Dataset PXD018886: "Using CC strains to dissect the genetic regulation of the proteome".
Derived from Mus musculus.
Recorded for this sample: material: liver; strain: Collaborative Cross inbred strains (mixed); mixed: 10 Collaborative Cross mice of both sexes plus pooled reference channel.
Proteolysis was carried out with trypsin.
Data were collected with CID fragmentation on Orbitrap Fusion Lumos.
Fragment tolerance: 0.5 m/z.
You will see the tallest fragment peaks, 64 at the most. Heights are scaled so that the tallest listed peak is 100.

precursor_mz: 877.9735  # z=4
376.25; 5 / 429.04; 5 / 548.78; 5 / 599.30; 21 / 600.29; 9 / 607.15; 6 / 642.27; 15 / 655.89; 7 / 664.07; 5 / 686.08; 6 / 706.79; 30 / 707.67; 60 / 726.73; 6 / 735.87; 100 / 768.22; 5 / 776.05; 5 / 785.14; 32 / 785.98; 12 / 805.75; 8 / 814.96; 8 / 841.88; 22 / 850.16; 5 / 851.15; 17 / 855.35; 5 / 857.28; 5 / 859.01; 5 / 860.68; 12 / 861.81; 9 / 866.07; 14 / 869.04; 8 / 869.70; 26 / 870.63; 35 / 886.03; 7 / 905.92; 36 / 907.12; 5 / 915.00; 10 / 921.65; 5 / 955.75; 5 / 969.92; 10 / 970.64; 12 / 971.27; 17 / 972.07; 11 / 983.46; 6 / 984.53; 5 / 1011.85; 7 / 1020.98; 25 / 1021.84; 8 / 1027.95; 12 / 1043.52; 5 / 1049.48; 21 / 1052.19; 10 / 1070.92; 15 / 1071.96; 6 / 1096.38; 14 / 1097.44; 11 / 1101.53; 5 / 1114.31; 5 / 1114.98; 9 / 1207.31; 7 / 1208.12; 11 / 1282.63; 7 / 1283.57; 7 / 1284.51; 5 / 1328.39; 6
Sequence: (tmt)-QLQPASELWSSDGAAGLVGSLQEVTIHEK(tmt) [0.99]
Elemental formula: C149[13C]8H252N38[15N]2O50; Theoretical neutral mass: 3507.8615 Da; Bond coverage: 13 of 28; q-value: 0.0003; Protein: Anaphase-promoting complex subunit 1 (Anapc1, P53995)
Identified fragments:
376.25: y1
599.30: b3
600.29: b3 iso1
642.27: y3
706.79: y10++
735.87: y11++
785.14: y12++
905.92: y15++
969.92: y17++
983.46: b7
1020.98: b18++
1049.48: b19++
1070.92: y19++
1096.38: b8
1097.44: b8 iso1
1114.31: y20++
1207.31: y21++
1282.63: b9
1283.57: b9 iso1
1328.39: y23++